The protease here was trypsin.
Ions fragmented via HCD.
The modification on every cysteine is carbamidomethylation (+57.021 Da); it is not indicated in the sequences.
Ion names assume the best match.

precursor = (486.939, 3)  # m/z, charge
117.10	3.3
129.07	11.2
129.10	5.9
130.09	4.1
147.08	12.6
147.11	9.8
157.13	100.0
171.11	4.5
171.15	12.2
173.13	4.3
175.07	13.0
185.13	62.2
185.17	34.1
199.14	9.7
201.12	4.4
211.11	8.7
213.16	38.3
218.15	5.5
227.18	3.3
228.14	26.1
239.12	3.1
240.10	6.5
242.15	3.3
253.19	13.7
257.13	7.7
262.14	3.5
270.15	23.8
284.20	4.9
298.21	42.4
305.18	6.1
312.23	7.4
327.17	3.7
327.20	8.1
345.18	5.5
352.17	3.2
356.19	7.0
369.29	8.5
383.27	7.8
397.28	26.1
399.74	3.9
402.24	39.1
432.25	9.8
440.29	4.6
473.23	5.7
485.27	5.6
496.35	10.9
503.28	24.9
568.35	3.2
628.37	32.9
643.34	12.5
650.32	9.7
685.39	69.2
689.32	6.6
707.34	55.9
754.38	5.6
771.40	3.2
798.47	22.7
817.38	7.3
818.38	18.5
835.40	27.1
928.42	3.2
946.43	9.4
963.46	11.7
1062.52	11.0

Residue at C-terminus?
K, lysine.

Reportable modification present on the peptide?
Affirmative: oxidation on M9.

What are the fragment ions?
129.10 y1-H2O
130.09 y1-NH3
147.11 y1
157.13 a2
171.15 int. VV-CO
185.13 b2
185.17 int. IV-CO
199.14 int. VV
201.12 y2-NH3
213.16 int. IV
218.15 y2
227.18 int. LI
228.14 int. VQ
257.13 int. QQ
298.21 b3
305.18 y3
312.23 int. IVV
327.20 int. VVQ
356.19 int. VQQ
369.29 a4
397.28 b4
402.24 y4
440.29 int. IVVQ
473.23 y9-H2O++
485.27 y5-H2O
496.35 b5
503.28 y5
643.34 y7-CH4SO
650.32 y6
707.34 y7
771.40 y8-CH4SO
817.38 y8-H2O
818.38 y8-NH3
835.40 y8
946.43 y9-NH3
963.46 y9
1062.52 y10

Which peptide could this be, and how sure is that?
ALIVVQQGM[+15.9949]TPSAK (secure)

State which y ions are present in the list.
y1, y2, y3, y4, y5, y6, y7, y8, y9 and y10.

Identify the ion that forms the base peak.
The ion a2 gives the peak at m/z 157.13; it corresponds to the first 2 residues (AL), charge 1+, minus CO.

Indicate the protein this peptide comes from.
DNA-directed RNA polymerases I, II, and III subunit RPABC1 (POLR2E, P19388), residues 102 to 115.

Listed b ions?
b2, b3, b4 and b5.